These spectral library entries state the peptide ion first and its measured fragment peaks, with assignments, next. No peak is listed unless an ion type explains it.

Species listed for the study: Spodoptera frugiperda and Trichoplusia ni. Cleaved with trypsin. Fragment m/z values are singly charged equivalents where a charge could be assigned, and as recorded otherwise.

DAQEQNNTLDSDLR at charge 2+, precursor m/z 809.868
(159.0766 0.32) a2
(175.1191 0.22) y1
(187.0715 0.33) b2
(200.1031 0.06) internal AQ
(230.1136 0.04) internal QE-CO
(240.0980 0.11) internal QE-H2O
(258.1088 0.22) internal QE
(271.1763 0.03) y2-NH3
(288.2031 1.00) y2
(297.1195 0.05) b3-H2O
(315.1299 0.23) b3
(368.1562 0.03) internal QEQ-H2O
(386.1642 0.03) internal QEQ
(403.2304 0.06) y3
(444.1720 0.12) b4
(490.2625 0.33) y4
(605.2896 0.28) y5
(718.3732 0.20) y6
(819.4204 0.20) y7
(916.4388 0.07) y8-NH3
(933.4641 0.21) y8
(1030.4819 0.11) y9-NH3
(1047.5067 0.36) y9
(1157.5592 0.05) y10-H2O
(1158.5409 0.17) y10-NH3
(1175.5659 0.21) y10
(1286.5981 0.03) y11-H2O
(1287.5881 0.07) y11-NH3
(1304.6086 0.21) y11
(1414.6556 0.05) y12-H2O
Assignment confidence: 0.99

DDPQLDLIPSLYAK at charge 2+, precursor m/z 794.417
(129.1025 0.07) y1-H2O
(130.0865 0.05) y1-NH3
(136.0758 0.10) imm Y
(147.1130 0.10) y1
(167.0816 0.04) internal PS-H2O
(185.0920 0.05) internal PS
(198.1239 0.11) internal PQ-CO
(218.1502 0.11) y2
(226.1188 0.87) internal PQ
(229.1183 0.05) internal LD
(280.1657 0.12) internal IPS-H2O
(298.1762 0.15) internal IPS
(328.1131 0.04) b3
(339.2032 0.13) internal PQL
(342.2019 0.08) internal LDL
(381.2135 0.21) y3
(454.2303 0.28) internal DPQL
(456.1730 0.11) b4
(461.2399 0.10) internal PSLY
(494.2979 0.07) y4
(532.2781 0.08) internal PSLYA
(567.3149 0.07) internal PQLDL
(569.2565 0.06) b5
(581.3293 0.04) y5
(660.3739 0.04) y6-H2O
(678.3829 1.00) y6
(791.4663 0.17) y7
(797.3702 0.05) b7
(904.5508 0.11) y8
(1019.5784 0.22) y9
(1132.6624 0.18) y10
(1340.7490 0.04) y12-NH3
Assignment confidence: 0.99

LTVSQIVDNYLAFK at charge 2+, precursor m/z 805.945
(120.0810 0.45) imm F
(129.1026 0.46) y1-H2O
(130.0864 0.20) y1-NH3
(136.0759 0.34) imm Y
(147.1129 0.54) y1
(173.1289 0.23) internal TV-CO
(187.1080 0.19) internal VS
(187.1442 0.50) a2
(197.1286 1.00) b2-H2O
(201.1234 0.20) internal TV
(215.1393 0.68) b2
(216.0981 0.64) internal SQ
(230.0774 0.36) internal DN
(294.1810 0.37) y2
(296.1967 0.51) b3-H2O
(297.1570 0.13) internal VSQ-H2O
(315.1663 0.16) internal VSQ
(329.1818 0.23) internal SQI
(365.2190 0.51) y3
(383.2309 0.13) b4-H2O
(393.1411 0.20) internal DNY
(478.3031 0.37) y4
(506.2221 0.18) internal DNYL
(511.2870 0.15) b5-H2O
(641.3669 0.20) y5
(755.4089 0.37) y6
(870.4366 0.50) y7
(969.5034 0.83) y8
(1082.5907 0.49) y9
(1193.6224 0.13) y10-NH3
(1297.6832 0.18) y11
Assignment confidence: 0.99

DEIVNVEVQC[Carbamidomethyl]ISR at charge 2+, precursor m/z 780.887
(173.1285 0.12) internal IS-CO
(175.1190 0.15) y1
(186.1231 0.06) internal VN-CO
(201.1232 0.06) internal IS
(214.1186 0.14) internal VN
(217.0819 0.24) a2
(245.0768 1.00) b2
(262.1512 0.10) y2
(330.1653 0.08) a3
(358.1605 0.42) b3
(457.2336 0.06) b4
(535.2657 0.10) y4
(663.3237 0.16) y5
(762.3912 0.26) y6
(891.4340 0.55) y7
(990.5012 0.26) y8
(1104.5436 0.63) y9
(1203.6147 0.30) y10
Assignment confidence: 0.99

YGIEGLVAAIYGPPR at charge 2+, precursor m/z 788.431
(136.0758 0.36) imm Y
(143.1180 0.14) internal GI-CO
(171.1128 0.11) internal GI
(175.1191 0.20) y1
(187.0710 0.08) internal EG
(215.1390 0.05) internal IE-CO
(221.0922 0.25) b2
(243.1327 0.09) internal IE
(300.1554 0.19) internal GIE
(334.1770 0.12) b3
(352.1985 0.19) y3-NH3
(357.1779 0.06) internal GIEG
(369.2237 0.15) y3
(409.2195 0.11) y4-NH3
(426.2451 0.25) y4
(463.2194 0.05) b4
(502.2291 0.09) b5-H2O
(572.2842 0.06) y5-NH3
(589.3096 0.32) y5
(702.3941 0.22) y6
(773.4333 0.42) y7
(844.4677 1.00) y8
(943.5366 0.84) y9
(1056.6202 0.18) y10
(1113.6414 0.70) y11
(1242.6841 0.50) y12
Assignment confidence: 0.99